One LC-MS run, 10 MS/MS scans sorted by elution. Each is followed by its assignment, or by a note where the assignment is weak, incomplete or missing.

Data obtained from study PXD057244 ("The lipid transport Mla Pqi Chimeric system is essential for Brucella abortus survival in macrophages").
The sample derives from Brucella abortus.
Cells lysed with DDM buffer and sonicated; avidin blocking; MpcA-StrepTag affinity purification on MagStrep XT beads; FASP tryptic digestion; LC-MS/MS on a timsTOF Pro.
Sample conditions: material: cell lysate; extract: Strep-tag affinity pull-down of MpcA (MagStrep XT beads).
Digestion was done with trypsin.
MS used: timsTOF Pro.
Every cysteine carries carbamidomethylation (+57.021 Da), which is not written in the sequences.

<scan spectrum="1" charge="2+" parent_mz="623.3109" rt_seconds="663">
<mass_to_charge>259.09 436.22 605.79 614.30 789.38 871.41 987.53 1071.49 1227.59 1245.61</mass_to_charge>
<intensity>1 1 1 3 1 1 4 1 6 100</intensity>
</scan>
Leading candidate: EEVVEAERER
Estimated confidence: high, 90%
Alternative assignments: -
Theoretical neutral mass: 1244.5997 Da
Explained intensity: 94%
Bond coverage: 3 of 9
Observed mass: 1244.607 Da
Stretches of unproven order: E5-E9
Explained peaks:
m/z 259.09: b2
m/z 436.22: y7-NH3++
m/z 614.30: prec-H2O++
m/z 789.38: y6
m/z 871.41: y7-NH3
m/z 987.53: y8
m/z 1071.49: b9
m/z 1245.61: prec

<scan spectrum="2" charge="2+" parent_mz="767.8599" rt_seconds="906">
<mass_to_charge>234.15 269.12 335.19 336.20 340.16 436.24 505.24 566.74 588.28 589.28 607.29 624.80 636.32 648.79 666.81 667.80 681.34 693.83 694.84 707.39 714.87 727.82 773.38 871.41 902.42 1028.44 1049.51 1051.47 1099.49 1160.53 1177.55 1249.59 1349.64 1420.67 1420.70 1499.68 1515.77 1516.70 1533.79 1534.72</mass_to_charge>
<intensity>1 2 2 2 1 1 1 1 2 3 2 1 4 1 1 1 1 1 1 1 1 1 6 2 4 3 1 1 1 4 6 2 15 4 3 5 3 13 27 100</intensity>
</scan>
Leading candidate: NATAQFEHEATTSK
Estimated confidence: very high, 99%
Alternative assignments: -
Theoretical neutral mass: 1533.7059 Da
Explained intensity: 68%
Bond coverage: 12 of 13
Observed mass: 1533.705 Da
Stretches of unproven order: S13-K14
Explained peaks:
m/z 234.15: y2
m/z 269.12: b3-H2O
m/z 335.19: y3
m/z 340.16: b4-H2O
m/z 436.24: y4
m/z 589.28: y10++
m/z 624.80: y11++
m/z 636.32: y6
m/z 666.81: y12-NH3++
m/z 773.38: y7
m/z 902.42: y8
m/z 1028.44: b9
m/z 1049.51: y9
m/z 1099.49: b10
m/z 1160.53: y10-NH3
m/z 1177.55: y10
m/z 1349.64: y12
m/z 1420.67: y13
m/z 1534.72: prec

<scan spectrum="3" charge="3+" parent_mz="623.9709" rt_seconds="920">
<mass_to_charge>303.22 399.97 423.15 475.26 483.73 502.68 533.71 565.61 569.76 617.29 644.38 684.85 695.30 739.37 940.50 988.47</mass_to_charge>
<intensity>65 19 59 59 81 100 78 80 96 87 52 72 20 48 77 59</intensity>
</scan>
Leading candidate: ASVEDDRASSLTYGDKR
Estimated confidence: high, 90%
Alternative assignments: -
Theoretical neutral mass: 1868.8864 Da
Explained intensity: 23%
Bond coverage: 4 of 16
Observed mass: 1868.891 Da
Stretches of unproven order: A1-D5, D6-L11, T12-Y13, G14-D15, K16-R17
Explained peaks:
m/z 303.22: y2
m/z 475.26: y4
m/z 684.85: y12++
m/z 739.37: y6

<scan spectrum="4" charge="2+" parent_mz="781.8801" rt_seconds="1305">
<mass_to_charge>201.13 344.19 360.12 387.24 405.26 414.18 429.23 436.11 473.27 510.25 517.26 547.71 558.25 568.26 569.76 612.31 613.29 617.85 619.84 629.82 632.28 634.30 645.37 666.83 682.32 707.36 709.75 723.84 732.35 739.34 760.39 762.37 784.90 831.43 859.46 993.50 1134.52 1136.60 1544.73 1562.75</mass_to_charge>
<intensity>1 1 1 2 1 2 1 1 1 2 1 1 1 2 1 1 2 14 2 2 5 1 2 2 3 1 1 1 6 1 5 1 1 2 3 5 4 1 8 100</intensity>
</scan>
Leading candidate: VTVEDCVDKVENR
Estimated confidence: very high, 99%
Alternative assignments: -
Theoretical neutral mass: 1561.7406 Da
Explained intensity: 66%
Bond coverage: 8 of 12
Observed mass: 1561.746 Da
Stretches of unproven order: K9-R13
Explained peaks:
m/z 201.13: b2
m/z 429.23: b4
m/z 510.25: y8++
m/z 632.28: y10++
m/z 645.37: y5
m/z 723.84: y12-NH3++
m/z 732.35: y12++
m/z 760.39: y6
m/z 859.46: y7
m/z 1134.52: y9
m/z 1562.75: prec

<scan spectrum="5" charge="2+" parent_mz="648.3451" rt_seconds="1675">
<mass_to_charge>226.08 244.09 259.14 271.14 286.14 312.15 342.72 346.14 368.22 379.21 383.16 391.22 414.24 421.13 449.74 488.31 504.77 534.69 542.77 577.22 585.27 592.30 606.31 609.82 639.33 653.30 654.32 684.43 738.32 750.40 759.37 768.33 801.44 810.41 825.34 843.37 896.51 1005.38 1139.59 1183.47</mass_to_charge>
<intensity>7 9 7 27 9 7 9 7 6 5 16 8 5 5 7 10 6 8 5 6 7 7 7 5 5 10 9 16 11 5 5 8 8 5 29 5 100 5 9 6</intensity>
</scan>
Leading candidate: GVNEPDPVVLEK
Estimated confidence: high, 90%
Alternative assignments: -
Theoretical neutral mass: 1294.6769 Da
Explained intensity: 48%
Bond coverage: 5 of 11
Observed mass: 1294.676 Da
Stretches of unproven order: G1-V2, P5-D6, P7-V8, V9-K12
Explained peaks:
m/z 271.14: b3
m/z 342.72: y6++
m/z 383.16: b4-NH3
m/z 391.22: y7-H2O++
m/z 488.31: y4
m/z 504.77: y9-NH3++
m/z 639.33: prec-H2O++
m/z 684.43: y6
m/z 896.51: y8
m/z 1139.59: y10

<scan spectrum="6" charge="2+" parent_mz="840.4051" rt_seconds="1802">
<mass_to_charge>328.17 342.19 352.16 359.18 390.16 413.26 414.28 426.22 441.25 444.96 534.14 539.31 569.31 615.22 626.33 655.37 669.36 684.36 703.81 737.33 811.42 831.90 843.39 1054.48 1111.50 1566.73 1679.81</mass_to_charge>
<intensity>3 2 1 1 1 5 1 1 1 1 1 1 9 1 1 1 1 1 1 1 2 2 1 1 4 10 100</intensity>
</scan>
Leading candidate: IPMVQGGGASDEIYSR
Estimated confidence: high, 90%
Alternative assignments: -
Theoretical neutral mass: 1678.7985 Da
Explained intensity: 86%
Bond coverage: 6 of 15
Observed mass: 1678.796 Da
Stretches of unproven order: P2-M3, G7-A9, S10-R16
Explained peaks:
m/z 342.19: b3
m/z 413.26: a4
m/z 441.25: b4
m/z 569.31: b5
m/z 626.33: b6
m/z 811.42: b9
m/z 831.90: prec-NH3++
m/z 1054.48: y10
m/z 1111.50: y11
m/z 1566.73: y15
m/z 1679.81: prec

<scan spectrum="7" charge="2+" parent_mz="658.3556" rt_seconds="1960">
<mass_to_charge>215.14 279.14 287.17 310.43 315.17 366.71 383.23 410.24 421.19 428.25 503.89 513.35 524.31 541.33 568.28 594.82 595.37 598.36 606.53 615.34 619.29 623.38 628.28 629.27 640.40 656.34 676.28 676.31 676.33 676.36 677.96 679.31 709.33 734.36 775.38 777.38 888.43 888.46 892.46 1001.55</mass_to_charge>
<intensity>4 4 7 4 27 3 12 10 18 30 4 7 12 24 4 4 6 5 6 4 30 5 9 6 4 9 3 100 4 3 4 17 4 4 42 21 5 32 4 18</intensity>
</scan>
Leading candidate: SNILLVGPTGCGK
Estimated confidence: very high, 99%
Alternative assignments: -
Theoretical neutral mass: 1314.6966 Da
Explained intensity: 69%
Bond coverage: 6 of 12
Observed mass: 1314.697 Da
Stretches of unproven order: S1-I3, P8-T9, G10-K13
Explained peaks:
m/z 287.17: a3
m/z 315.17: b3
m/z 410.24: b4-H2O
m/z 421.19: y4
m/z 428.25: b4
m/z 524.31: b5-NH3
m/z 541.33: b5
m/z 619.29: y6
m/z 623.38: b6-NH3
m/z 640.40: b6
m/z 676.31: y7
m/z 775.38: y8
m/z 888.46: y9
m/z 1001.55: y10

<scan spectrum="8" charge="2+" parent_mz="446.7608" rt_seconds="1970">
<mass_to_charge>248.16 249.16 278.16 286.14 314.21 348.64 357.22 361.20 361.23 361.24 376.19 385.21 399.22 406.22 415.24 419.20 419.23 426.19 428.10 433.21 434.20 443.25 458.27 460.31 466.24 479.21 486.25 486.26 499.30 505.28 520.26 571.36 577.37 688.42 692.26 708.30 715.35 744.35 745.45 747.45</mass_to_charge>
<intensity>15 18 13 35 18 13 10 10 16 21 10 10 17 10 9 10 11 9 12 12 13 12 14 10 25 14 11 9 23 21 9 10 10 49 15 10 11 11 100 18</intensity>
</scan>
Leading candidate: FGDLVITK
Estimated confidence: very high, 99%
Alternative assignments: -
Theoretical neutral mass: 891.5066 Da
Explained intensity: 40%
Bond coverage: 5 of 7
Observed mass: 891.507 Da
Stretches of unproven order: D3-L4, T7-K8
Explained peaks:
m/z 248.16: y2
m/z 286.14: internal GDL
m/z 314.21: internal VIT
m/z 361.24: y3
m/z 385.21: internal GDLV
m/z 433.21: b4
m/z 460.31: y4
m/z 688.42: y6
m/z 745.45: y7

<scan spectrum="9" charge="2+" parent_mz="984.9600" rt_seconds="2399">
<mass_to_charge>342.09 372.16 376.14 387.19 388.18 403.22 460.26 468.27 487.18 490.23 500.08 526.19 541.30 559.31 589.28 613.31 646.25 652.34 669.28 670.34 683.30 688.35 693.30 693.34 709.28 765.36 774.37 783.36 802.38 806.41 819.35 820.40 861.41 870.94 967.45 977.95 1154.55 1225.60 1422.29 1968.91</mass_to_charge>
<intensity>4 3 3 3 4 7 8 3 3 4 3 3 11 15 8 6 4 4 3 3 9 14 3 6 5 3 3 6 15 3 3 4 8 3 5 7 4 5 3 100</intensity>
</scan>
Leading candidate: DDQQGTVAGQYIFDHFK
Estimated confidence: high, 90%
Alternative assignments: -
Theoretical neutral mass: 1967.9014 Da
Explained intensity: 46%
Bond coverage: 5 of 16
Observed mass: 1967.905 Da
Stretches of unproven order: D1-Q4, G5-V7, G9-Y11, F13-K17
Explained peaks:
m/z 342.09: b3-NH3
m/z 487.18: b4
m/z 526.19: b5-H2O
m/z 613.31: y10++
m/z 693.34: y5
m/z 806.41: y6
m/z 861.41: y15-NH3++
m/z 1154.55: y9
m/z 1225.60: y10
m/z 1968.91: prec

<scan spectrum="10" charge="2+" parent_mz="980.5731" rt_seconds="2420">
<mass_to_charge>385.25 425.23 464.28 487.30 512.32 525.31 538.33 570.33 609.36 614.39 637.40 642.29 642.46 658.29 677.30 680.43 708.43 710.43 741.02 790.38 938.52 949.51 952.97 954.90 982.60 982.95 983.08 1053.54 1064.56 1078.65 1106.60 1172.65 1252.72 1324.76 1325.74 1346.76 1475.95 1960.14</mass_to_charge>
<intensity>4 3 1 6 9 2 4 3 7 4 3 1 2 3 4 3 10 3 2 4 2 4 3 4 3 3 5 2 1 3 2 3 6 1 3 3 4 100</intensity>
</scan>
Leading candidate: VPVVELAPAIEVEKPEIK
Estimated confidence: low, 60%
Alternative assignments: -
Observed mass: 1959.132 Da
Explained peaks:
m/z 614.39: y5
m/z 637.40: b6
m/z 708.43: b7
m/z 1252.72: y11
m/z 1346.76: b13
m/z 1960.14: prec